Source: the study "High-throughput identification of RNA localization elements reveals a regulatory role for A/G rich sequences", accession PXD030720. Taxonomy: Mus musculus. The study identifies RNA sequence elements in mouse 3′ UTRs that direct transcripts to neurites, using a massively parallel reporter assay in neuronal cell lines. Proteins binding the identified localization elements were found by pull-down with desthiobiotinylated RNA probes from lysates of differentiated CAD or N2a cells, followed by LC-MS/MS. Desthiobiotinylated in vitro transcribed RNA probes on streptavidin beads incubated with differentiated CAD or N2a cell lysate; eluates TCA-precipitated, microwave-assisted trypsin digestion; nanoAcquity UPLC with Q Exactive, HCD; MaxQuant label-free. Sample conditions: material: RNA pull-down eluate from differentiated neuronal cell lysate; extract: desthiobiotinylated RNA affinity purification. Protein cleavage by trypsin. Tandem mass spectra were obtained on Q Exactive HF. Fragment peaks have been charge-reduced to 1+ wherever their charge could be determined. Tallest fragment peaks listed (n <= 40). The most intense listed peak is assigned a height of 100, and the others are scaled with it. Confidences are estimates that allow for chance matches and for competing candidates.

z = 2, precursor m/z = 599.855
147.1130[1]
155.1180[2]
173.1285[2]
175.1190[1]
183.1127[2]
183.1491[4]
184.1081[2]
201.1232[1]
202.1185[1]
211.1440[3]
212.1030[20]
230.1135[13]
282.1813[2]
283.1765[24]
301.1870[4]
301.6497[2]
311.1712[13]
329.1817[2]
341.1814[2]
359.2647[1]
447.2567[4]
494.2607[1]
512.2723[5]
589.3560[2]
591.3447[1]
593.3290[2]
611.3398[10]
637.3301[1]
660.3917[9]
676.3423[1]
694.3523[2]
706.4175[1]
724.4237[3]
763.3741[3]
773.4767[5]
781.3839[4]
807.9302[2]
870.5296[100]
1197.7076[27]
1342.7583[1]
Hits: {"AGTVPLATEVLK": "confident"}
Chemical formula: C54H95N13O17
Matched intensity: 70%
Observed mass: 1197.695 Da
Interpreted peaks: 147.1130: y1+; 173.1285: internal TV-CO; 183.1127: internal TV-H2O; 183.1491: internal PL-CO; 201.1232: internal TV; 202.1185: a3+; 211.1440: internal PL; 212.1030: b3-H2O+; 230.1135: b3+; 282.1813: internal PLA; 301.1870: a4+; 311.1712: b4-H2O+; 329.1817: b4+; 359.2647: y3+; 512.2723: internal PLATE; 589.3560: y5+; 591.3447: precursor-NH3++; 611.3398: internal PLATEV; 660.3917: y6+; 773.4767: y7+; 870.5296: y8+